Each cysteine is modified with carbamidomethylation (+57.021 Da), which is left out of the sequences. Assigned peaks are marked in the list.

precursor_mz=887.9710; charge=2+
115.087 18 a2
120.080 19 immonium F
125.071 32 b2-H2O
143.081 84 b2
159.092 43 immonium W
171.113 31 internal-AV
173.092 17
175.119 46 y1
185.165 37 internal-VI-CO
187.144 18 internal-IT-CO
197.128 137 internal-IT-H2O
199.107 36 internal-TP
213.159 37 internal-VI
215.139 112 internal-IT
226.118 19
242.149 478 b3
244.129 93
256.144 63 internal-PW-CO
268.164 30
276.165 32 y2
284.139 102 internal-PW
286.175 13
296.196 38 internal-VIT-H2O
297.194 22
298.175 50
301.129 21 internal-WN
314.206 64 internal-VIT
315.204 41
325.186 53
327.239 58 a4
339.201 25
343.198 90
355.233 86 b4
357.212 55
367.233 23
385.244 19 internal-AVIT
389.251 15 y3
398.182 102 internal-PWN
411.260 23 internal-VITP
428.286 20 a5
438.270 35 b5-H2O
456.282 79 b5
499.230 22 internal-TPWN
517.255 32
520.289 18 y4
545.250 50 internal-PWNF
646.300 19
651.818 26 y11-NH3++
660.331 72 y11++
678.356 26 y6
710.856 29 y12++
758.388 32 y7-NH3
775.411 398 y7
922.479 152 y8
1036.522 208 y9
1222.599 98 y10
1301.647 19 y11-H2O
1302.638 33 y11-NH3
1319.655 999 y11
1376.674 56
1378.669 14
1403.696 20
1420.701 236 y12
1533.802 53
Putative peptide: AAVITPWNFPSAMITR
Match confidence: 99%
Intensity explained: 86%
Bond coverage: 13 of 15
Protein: Succinate-semialdehyde dehydrogenase, mitochondrial (ALDH5A1, P51649)
Position in protein: 198-213
Measured neutral mass: 1773.927 Da
Residues whose order the peaks leave open: S11-A12

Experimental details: In terms of species, the sample is from Homo sapiens. Sample conditions: material: liver tissue; method: LC-MS/MS, Q Exactive HF. For these spectra the fragmentation method was HCD.